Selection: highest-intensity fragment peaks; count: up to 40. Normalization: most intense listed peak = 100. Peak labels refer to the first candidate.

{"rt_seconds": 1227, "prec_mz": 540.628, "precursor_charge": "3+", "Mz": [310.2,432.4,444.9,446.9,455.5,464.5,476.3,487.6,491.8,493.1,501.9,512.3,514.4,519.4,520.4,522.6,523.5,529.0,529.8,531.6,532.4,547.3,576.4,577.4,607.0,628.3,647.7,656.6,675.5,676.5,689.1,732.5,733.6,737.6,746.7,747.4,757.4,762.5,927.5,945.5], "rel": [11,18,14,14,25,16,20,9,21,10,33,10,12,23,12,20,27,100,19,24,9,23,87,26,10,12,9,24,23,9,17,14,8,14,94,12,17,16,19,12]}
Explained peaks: 519.4 (y4) | 576.4 (y5 +G) | 675.5 (y6 +V) | 762.5 (y7 +S) | 432.4 (y8^2+ +T) | 746.7 (y14^2+) | 757.4 (b7) | 945.5 (b9 +TS) | 512.3 (b5-NH3) | 927.5 (b9-H2O) | 464.5 (b9-H2O^2+) | 689.1 (y13^2+ or b13^2+) | 737.6 (b14^2+ or y14-H2O^2+) | 577.4 (y5 13C) | 676.5 (y6 13C)
Peptide: KDGEVVETSVGFKPK, firm, 99%
Modifications: none
Molecular formula: C72H118N18O24
Calculated monoisotopic mass: 1618.8566 Da
Intensity explained: 45%
Cleavages seen: 6 of 14
Source protein: Thioredoxin (trxA, P14949)
Residues: 79-93
Species: Bacillus subtilis
Precursor neutral mass: 1618.862 Da

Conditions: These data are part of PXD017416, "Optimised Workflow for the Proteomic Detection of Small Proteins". Sample organism: Bacillus subtilis subsp. subtilis str. 168. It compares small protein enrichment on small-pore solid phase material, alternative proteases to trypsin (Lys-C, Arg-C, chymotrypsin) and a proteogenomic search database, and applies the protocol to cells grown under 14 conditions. Sample conditions: strain: 168 trp+; material: cells (intracellular proteins); extract: Lys-C digest; method: LTQ Orbitrap Elite, CID. Enzyme used for proteolysis: trypsin. MS2 fragmentation method: CID. Fragments were measured at unit resolution, so match them within 0.5 m/z.